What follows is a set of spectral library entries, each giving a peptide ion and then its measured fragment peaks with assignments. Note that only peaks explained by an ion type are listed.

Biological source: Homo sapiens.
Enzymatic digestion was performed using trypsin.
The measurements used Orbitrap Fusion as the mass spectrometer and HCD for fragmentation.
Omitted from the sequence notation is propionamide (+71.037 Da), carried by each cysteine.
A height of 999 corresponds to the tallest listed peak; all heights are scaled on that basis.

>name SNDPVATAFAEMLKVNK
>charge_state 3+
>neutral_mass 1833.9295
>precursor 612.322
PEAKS
{1150.634, 177} y10+
{1079.603, 447} y9+
{932.526, 369} y8+
{861.488, 148} y7+
{732.447, 297} y6+
{601.408, 201} y5+
{584.373, 184} y5-NH3+
{488.320, 369} y4+
{397.136, 213} b4-NH3+
{383.192, 188} int(DPVA)
{369.215, 138} int(PVAT)
{360.226, 338} y3+
{348.156, 127} int(FAE)
{332.129, 120} int(AEM)
{317.110, 663} b3+
{312.158, 181} int(DPV)
{300.083, 362} b3-NH3+
{268.166, 329} int(PVA)
{261.156, 378} y2+
{244.130, 123} y2-NH3+
{242.188, 160} int(LK)
{230.078, 148} int(ND)
{213.088, 219} int(DP)
{202.083, 932} b2+
{201.087, 127} int(AE)
{197.129, 459} int(PV)
{185.093, 146} int(DP-CO)
{185.056, 394} b2-NH3+
{174.089, 150} a2+
{173.092, 188} int(AT)
{169.134, 999} int(PV-CO)
{155.082, 142} int(AT-H2O)
{147.113, 292} y1+
{145.098, 178} int(AT-CO)
{130.087, 177} y1-NH3+
{129.103, 554} y1-H2O+
Chance of being right: 99%

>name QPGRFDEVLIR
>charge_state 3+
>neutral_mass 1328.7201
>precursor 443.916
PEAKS
{912.427, 50} b8-NH3+
{911.433, 35} b8-H2O+
{813.355, 353} b7-NH3+
{744.428, 56} y6+
{684.311, 381} b6-NH3+
{629.400, 274} y5+
{611.389, 104} y5-H2O+
{601.342, 114} y10++
{569.282, 61} b5-NH3+
{552.813, 161} y9++
{512.766, 80} b9-H2O++
{500.357, 307} y4+
{476.224, 84} int(GRFD)
{456.222, 89} b8-H2O++
{437.911, 999} p-H2O+++
{422.216, 417} b4-NH3+
{406.689, 110} b7-H2O++
{401.288, 822} y3+
{384.261, 72} y3-NH3+
{342.167, 338} b6-H2O++
{293.658, 55} b5++
{288.204, 321} y2+
{271.178, 132} y2-NH3+
{263.103, 133} int(FD)
{245.077, 63} int(DE)
{227.176, 50} int(LI)
{209.093, 175} b2-NH3+
{208.109, 109} b2-H2O+
{199.181, 124} int(LI-CO)
{175.120, 727} y1+
{158.093, 97} y1-NH3+
{120.081, 428} immonium F
{112.088, 118} immonium R-NH3
{102.056, 248} immonium E
{101.072, 67} a1+
Chance of being right: 99%

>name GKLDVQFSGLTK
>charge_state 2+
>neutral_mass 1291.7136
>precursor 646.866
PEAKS
{1107.607, 180} y10+
{994.521, 211} y9+
{879.496, 103} y8+
{780.426, 104} y7+
{763.402, 67} y7-NH3+
{762.421, 29} y7-H2O+
{652.368, 115} y6+
{513.307, 37} b5+
{505.299, 111} y5+
{485.308, 26} a5+
{418.267, 74} y4+
{414.236, 88} b4+
{361.245, 25} y3+
{343.162, 32} int(DVQ)
{299.208, 141} b3+
{281.198, 155} b3-H2O+
{258.146, 19} int(SGL)
{248.161, 144} y2+
{230.150, 37} y2-H2O+
{229.117, 21} int(LD)
{228.135, 35} int(VQ)
{215.140, 20} int(LT)
{201.124, 18} int(LD-CO)
{186.124, 451} b2+
{169.097, 80} b2-NH3+
{168.114, 22} b2-H2O+
{147.113, 143} y1+
{130.087, 97} y1-NH3+
{129.103, 999} y1-H2O+
{120.081, 44} immonium F
{101.108, 18} immonium K
{101.072, 43} immonium Q
Chance of being right: 99%